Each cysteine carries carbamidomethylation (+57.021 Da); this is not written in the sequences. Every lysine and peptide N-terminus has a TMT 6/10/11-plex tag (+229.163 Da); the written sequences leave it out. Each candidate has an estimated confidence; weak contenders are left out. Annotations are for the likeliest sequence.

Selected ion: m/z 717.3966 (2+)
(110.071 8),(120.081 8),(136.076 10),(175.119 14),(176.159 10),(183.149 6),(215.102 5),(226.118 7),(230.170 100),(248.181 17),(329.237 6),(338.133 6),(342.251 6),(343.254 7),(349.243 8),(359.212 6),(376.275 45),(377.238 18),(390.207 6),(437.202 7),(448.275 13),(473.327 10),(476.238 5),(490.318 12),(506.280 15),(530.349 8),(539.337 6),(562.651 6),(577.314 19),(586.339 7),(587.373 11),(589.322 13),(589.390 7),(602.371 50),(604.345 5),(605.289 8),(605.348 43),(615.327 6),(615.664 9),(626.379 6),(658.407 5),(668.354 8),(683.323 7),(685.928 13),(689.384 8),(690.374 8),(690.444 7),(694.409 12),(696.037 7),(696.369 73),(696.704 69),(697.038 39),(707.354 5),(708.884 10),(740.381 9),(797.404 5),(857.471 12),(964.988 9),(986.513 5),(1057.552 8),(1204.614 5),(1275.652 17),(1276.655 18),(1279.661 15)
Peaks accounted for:
120.081,imm. F
136.076,imm. Y
230.170,whole tag
349.243,a1
376.275,y1
377.238,b1
448.275,b2
490.318,y2
577.314,b3
694.409,y4
708.884,precursor-NH3^2
740.381,b4
797.404,b5
857.471,y5
986.513,y6
1057.552,y7
Best candidate: FAEYGFNK (high, 99%)
Chemical formula: C63[13C]8H102N12[15N]2O17; Theoretical neutral mass: 1432.7756 Da; Error: +2.1 ppm; Intensity explained: 32%; Bond coverage: 7 of 7; Protein's organism: Oceanidesulfovibrio marinus; Observed mass: 1432.779 Da

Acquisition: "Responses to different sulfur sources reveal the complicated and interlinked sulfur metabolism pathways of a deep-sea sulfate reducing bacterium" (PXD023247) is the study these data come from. The origin of the sample is Oceanidesulfovibrio marinus. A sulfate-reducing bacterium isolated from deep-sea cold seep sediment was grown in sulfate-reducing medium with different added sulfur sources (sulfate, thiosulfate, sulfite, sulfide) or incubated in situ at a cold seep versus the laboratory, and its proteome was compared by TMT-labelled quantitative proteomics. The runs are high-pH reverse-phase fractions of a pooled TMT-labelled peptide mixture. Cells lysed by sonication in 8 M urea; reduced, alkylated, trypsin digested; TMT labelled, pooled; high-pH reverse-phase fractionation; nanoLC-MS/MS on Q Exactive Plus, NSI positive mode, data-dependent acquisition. Experimental condition: run type: fraction series; strain: CS1; material: cells. The enzyme used for digestion was trypsin. Instrument = Q Exactive Plus; fragmentation = HCD.